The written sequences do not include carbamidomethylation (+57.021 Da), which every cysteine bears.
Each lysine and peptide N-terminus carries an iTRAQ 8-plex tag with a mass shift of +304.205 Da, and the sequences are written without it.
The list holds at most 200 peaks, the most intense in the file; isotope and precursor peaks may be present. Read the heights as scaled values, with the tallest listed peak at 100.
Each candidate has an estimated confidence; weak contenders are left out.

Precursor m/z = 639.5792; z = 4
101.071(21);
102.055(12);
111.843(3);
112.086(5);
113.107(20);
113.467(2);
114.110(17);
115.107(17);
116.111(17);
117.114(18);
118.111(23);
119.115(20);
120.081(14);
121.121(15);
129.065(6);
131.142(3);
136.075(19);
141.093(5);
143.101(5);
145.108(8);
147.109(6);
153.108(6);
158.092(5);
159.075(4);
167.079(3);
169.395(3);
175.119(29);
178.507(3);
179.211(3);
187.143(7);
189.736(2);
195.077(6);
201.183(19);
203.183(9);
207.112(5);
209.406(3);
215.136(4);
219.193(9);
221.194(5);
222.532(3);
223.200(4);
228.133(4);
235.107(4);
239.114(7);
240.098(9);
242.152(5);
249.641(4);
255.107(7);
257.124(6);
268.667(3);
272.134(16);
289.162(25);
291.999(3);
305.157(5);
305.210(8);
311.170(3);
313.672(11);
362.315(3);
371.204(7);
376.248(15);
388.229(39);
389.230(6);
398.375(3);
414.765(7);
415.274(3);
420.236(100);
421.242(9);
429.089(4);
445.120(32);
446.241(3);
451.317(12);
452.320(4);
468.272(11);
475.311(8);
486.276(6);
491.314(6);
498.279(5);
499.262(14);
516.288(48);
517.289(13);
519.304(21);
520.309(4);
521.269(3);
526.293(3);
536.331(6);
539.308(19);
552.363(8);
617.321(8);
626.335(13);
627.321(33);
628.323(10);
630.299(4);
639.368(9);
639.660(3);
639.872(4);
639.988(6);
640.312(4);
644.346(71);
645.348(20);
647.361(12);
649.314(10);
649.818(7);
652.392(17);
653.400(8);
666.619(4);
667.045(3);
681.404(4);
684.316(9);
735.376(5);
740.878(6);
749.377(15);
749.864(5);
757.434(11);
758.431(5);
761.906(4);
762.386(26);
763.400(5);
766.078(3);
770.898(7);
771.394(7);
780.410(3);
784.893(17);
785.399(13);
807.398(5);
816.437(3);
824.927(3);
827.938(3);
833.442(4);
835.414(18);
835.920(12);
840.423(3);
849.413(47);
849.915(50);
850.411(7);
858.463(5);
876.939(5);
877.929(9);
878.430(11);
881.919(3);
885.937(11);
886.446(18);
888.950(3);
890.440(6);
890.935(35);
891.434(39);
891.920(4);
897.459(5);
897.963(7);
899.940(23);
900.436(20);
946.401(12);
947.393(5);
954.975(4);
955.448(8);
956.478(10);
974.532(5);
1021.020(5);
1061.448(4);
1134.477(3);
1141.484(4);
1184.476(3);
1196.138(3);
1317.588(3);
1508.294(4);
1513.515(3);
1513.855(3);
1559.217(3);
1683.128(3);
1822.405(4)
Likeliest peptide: DVQDESYRLSAETLQQVNR
Conf.: very strong, 99%
Modified residues: only the fixed ones
Molecular formula: C100[13C]7H175N32[15N]O39
Monoisotopic mass: 2554.2930 Da
Explained intensity: 63%
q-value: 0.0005
Source protein: Pseudouridylate synthase 1 homolog (Pus1, Q4KM92)
Observed mass: 2554.288 Da
Assignments: 420.236 b1, 644.346 y5, 849.915 b12(2+) M+1, 516.288 y4, 849.413 b12(2+), 388.229 y3, 891.434 b13-H2O(2+) M+1, 890.935 b13-H2O(2+), 627.321 y5-NH3, 175.119 y1, 762.386 b4, 289.162 y2, 899.940 b13(2+), 118.111 tag reporter, 519.304 b2, 101.071 imm. Q, 900.436 b13(2+) M+1, 119.115 tag reporter, 645.348 y5 M+1, 113.107 tag reporter, 136.075 imm. Y, 117.114 tag reporter, 116.111 tag reporter, 114.110 tag reporter, 115.107 tag reporter, 784.893 b11(2+), 272.134 y2-NH3, 749.377 b10(2+), 121.121 tag reporter, 499.262 y4-NH3, 785.399 b11(2+) M+1, 517.289 y4 M+1, 647.361 b3, 102.055 imm. E, 757.434 y6, 649.314 b8(2+), 956.478 b14(2+), 628.323 y5-NH3 M+1, 421.242 b1 M+1, 305.210 whole tag, 187.143 internal-TL-CO, 649.818 b8(2+) M+1, 850.411 b12(2+) M+2, 371.204 y3-NH3, 897.963 y15(2+) M+1, 257.124 internal-QQ, 389.230 y3 M+1, 740.878 b10-NH3(2+), 491.314 a2, 763.400 b4 M+1, 897.459 y15(2+), 158.092 y1-NH3, 242.152 internal-LQ, 758.431 y6 M+1, 858.463 y7, 498.279 y4-H2O, 112.086 imm. R-NH3, 891.920 b13-H2O(2+) M+2, 520.309 b2 M+1, 159.075 internal-SA, 228.133 internal-VQ, 215.136 internal-TL, 954.975 y16(2+), 888.950 y15-NH3(2+), 840.423 b12-H2O(2+), 521.269 y9-NH3(2+), 780.410 y13-H2O(2+)

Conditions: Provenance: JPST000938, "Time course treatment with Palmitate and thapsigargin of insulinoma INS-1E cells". Sample from Rattus rattus. For digestion, trypsin was used. Instrument: LTQ Orbitrap Velos; fragmentation: HCD.